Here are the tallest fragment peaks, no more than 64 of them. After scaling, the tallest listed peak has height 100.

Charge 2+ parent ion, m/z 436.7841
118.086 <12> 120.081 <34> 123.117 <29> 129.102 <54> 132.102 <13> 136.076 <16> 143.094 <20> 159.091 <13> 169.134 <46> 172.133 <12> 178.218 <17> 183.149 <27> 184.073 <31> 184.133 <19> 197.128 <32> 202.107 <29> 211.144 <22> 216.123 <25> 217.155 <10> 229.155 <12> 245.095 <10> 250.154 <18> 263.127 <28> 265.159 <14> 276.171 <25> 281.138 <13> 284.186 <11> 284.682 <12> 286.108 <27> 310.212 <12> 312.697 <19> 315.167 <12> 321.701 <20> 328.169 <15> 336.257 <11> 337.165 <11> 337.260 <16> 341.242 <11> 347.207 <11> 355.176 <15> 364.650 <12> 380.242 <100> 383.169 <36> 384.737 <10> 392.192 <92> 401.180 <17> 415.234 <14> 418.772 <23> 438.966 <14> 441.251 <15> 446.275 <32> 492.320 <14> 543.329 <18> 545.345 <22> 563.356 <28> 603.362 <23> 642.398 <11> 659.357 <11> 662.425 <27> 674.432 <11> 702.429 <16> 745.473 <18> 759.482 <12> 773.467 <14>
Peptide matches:
* LPVAFKVV - very strong
Elemental formula: C44H73N9O9; Measured neutral mass: 871.554 Da
Annotation:
118.086  y1
120.081  immonium F
183.149  a2
211.144  b2
217.155  y2
310.212  b3
347.207  internal-AFK
380.242  y7 2+
415.234  internal-PVAF
446.275  internal-VAFK
492.320  y4
543.329  internal-PVAFK
563.356  y5
642.398  internal-PVAFKV
662.425  y6
759.482  y7

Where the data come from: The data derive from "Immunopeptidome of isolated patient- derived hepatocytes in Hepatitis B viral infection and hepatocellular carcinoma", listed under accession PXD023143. Derived from Homo sapiens. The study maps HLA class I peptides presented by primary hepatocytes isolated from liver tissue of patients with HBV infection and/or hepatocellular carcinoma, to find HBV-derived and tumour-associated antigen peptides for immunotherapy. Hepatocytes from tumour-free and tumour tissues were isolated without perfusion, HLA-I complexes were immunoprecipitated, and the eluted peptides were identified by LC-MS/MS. Sample conditions: extract: HLA-I bound peptides (immunoprecipitation). The peptides went into the measurement without being digested by a protease. The fragmentation method was HCD, and the measurements were made on Orbitrap Fusion Lumos.